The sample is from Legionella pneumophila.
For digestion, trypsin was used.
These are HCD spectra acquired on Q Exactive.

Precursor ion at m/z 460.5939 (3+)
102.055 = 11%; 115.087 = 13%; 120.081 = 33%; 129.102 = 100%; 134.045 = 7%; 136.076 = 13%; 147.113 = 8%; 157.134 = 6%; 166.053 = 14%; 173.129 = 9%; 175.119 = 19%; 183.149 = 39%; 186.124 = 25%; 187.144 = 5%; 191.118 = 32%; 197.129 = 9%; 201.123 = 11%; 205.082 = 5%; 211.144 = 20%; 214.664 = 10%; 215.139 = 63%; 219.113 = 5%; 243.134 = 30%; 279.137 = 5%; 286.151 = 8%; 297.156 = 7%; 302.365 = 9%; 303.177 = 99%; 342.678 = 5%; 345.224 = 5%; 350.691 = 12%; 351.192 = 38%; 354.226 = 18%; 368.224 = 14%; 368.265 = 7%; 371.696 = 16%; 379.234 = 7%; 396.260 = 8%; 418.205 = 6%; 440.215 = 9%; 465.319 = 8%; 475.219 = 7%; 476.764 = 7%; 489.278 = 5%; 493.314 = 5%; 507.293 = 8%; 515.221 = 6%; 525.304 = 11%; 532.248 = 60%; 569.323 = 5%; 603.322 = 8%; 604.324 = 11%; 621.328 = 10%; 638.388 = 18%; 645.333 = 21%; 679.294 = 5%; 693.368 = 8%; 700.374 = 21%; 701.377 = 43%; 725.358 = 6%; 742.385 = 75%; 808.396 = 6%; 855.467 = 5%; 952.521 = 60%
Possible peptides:
1. LEGKPLPINDQR [confident, 99%]
Calculated mass: 1378.7569 Da; Precursor error: +2.2 ppm; Explained intensity: 55%; Cleavages seen: 9 of 11; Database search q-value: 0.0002; Neutral mass: 1378.760 Da
Peak labels: imm E = 102.06; y1 = 175.12; int PL-CO = 183.15; int GK = 186.12; int PL = 211.14; a2 = 215.14; b2 = 243.13; y2-NH3 = 286.15; y2 = 303.18; b7^2 = 368.22; y6^2 = 371.70; int GKPL = 396.26; y3 = 418.21; int PIND = 440.22; y8^2 = 476.76; b5-H2O = 507.29; y4-NH3 = 515.22; b5 = 525.30; y4 = 532.25; y10^2 = 569.32; b6 = 638.39; y5 = 645.33; y6-NH3 = 725.36; y6 = 742.39; y7 = 855.47; y8 = 952.52